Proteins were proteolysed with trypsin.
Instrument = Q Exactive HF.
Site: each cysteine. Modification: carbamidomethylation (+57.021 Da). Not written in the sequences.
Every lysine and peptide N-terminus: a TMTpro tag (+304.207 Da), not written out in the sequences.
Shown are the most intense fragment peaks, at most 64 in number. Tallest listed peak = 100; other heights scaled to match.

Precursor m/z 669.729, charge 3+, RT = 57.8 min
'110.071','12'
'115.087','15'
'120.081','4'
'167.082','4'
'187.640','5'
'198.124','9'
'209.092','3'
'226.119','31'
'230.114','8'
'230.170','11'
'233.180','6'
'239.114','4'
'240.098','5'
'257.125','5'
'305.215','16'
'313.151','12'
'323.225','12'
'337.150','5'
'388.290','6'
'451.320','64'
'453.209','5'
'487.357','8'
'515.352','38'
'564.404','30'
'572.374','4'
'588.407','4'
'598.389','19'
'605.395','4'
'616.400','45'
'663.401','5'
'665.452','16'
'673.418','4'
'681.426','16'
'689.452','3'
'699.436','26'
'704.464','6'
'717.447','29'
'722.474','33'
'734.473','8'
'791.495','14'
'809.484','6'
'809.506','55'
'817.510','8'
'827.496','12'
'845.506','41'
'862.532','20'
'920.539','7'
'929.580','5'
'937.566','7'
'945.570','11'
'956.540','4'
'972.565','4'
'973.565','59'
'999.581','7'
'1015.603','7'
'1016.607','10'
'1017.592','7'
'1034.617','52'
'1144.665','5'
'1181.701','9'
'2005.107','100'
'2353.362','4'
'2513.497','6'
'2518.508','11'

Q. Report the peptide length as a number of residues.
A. 13 residues.

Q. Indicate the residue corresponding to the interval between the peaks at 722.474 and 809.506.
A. It works out to 87.032, which fits serine (S) (residue mass 87.032).

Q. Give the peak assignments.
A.
- y1, 451.320
- b6, 973.565
- y5, 809.506
- y7, 1034.617
- b3, 616.400
- b5, 845.506
- b2, 515.352
- y4, 722.474
- int(QP), 226.119
- y2, 564.404
- b4, 717.447
- b4-H2O, 699.436
- b3-H2O, 598.389
- whole tag, 305.215
- y3, 665.452
- y5-H2O, 791.495
- b5-H2O, 827.496
- int(PQS), 313.151
- a6, 945.570
- y7-H2O, 1016.607
- int(QP-CO), 198.124
- a5, 817.510
- int(TQ), 230.114
- a2, 487.357
- y6, 937.566
- y6-NH3, 920.539
- y7-NH3, 1017.592
- y4-H2O, 704.464
- y8-H2O, 1144.665
- int(QQ), 257.125
- b6-NH3, 956.540
- a3, 588.407
- a4, 689.452

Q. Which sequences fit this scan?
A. PLTTQQPQSGTLK, probability 0.99

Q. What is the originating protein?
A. Synapsin-2 (Syn2, Q63537), residues 430 to 442.

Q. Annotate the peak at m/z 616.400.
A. m/z 616.400 is due to b3, that is, the first 3 residues (PLT), charge 1+.